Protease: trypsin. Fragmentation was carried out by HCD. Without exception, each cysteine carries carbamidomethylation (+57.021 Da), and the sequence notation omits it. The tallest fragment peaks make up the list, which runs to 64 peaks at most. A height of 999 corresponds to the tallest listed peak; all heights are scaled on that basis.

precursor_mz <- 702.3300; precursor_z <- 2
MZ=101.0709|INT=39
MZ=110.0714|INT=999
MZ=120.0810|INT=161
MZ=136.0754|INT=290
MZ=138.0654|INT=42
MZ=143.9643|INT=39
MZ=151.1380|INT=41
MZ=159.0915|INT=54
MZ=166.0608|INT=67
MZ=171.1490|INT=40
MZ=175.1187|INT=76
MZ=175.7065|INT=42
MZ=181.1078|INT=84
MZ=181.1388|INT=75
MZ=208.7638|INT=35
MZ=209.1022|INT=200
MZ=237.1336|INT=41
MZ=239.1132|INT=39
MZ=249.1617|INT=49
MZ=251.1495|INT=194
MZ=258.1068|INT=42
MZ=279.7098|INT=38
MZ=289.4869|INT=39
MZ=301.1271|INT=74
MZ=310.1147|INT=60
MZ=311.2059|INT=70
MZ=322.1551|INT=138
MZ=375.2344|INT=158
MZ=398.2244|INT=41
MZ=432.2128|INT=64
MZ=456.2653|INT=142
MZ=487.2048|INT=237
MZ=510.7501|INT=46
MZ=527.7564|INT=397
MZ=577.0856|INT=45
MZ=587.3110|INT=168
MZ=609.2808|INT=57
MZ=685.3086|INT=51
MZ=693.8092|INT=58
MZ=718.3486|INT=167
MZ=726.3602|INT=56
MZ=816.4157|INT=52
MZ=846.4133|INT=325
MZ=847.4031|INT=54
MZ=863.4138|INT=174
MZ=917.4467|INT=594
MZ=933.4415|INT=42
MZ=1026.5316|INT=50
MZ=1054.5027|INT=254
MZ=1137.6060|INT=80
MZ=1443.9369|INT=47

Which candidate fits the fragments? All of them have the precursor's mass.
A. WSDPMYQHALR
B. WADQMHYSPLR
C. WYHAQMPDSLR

Option C.

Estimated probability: 99%
Ion assignments:
- H immonium, 110.0714
- y8, 917.4467
- y9++, 527.7564
- y7, 846.4133
- Y immonium, 136.0754
- y9, 1054.5027
- b3, 487.2048
- int(HA), 209.1022
- y5, 587.3110
- y6, 718.3486
- y3, 375.2344
- a2, 322.1551
- int(HA-CO), 181.1078
- y1, 175.1187
- int(YH), 301.1271
- parent-NH3++, 693.8092
- y10++, 609.2808
- W immonium, 159.0915
- Q immonium, 101.0709